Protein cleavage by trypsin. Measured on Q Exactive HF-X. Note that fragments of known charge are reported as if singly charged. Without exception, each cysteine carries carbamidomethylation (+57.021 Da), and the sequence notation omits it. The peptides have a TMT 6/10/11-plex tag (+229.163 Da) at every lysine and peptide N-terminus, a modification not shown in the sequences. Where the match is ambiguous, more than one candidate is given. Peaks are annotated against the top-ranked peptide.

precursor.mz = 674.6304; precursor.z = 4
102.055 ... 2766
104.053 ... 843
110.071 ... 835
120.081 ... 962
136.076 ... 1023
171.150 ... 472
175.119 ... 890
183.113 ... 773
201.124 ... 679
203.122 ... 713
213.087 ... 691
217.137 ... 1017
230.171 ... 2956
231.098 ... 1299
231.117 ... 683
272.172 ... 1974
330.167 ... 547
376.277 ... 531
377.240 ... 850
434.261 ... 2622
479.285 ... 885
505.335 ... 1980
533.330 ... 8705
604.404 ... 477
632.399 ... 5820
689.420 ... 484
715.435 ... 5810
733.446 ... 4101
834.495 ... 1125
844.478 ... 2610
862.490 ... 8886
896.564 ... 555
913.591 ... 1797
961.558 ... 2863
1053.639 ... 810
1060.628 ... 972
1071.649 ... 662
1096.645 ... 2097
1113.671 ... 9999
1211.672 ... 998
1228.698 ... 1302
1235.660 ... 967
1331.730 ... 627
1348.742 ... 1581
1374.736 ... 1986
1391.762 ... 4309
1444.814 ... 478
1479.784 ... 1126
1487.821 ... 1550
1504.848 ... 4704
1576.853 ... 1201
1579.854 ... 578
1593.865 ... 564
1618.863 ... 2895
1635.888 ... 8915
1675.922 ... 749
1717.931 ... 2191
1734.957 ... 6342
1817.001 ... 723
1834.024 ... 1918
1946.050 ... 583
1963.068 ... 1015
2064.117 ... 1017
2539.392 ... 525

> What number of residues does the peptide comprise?
Residues: 19.

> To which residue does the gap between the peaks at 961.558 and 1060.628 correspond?
That is a gap of 99.070, so it matches valine (V) (residue mass 99.068).

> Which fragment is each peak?
175.119: y1; 272.172: y2; 913.591: y5; 1113.671: y7; 1228.698: y8; 1391.762: y9; 1504.848: y10; 1635.888: y11; 1734.957: y12; 1834.024: y13; 1963.068: y14; 2064.117: y15; 377.240: b1; 434.261: b2; 533.330: b3; 632.399: b4; 733.446: b5; 862.490: b6; 961.558: b7; 1060.628: b8; 896.564: y5-NH3; 1096.645: y7-NH3; 1211.672: y8-NH3; 1374.736: y9-NH3; 1487.821: y10-NH3; 1618.863: y11-NH3; 1717.931: y12-NH3; 1817.001: y13-NH3; 1946.050: y14-NH3; 715.435: b5-H2O; 844.478: b6-H2O; 505.335: a3; 604.404: a4; 834.495: a6; 183.113: internal VT-H2O; 201.124: internal VT; 203.122: internal VM-CO; 213.087: internal TE-H2O; 231.098: internal TE; 231.117: internal VM; 330.167: internal VTE; 102.055: E immonium; 104.053: M immonium; 120.081: F immonium; 136.076: Y immonium; 230.171: cleaved tag

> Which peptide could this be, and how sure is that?
FGVVTEVVMIYDAEKQRPR
Match confidence: almost certain
Close rivals: n/a

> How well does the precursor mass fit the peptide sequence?
theoretical_mz=674.6306; error=-0.3 ppm.

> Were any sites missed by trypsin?
Cleavage was missed after K15, for a total of 1.

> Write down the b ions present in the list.
b1, b2, b3, b4, b5, b6, b7 and b8.

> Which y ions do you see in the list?
y1, y2, y5, y7, y8, y9, y10, y11, y12, y13, y14 and y15.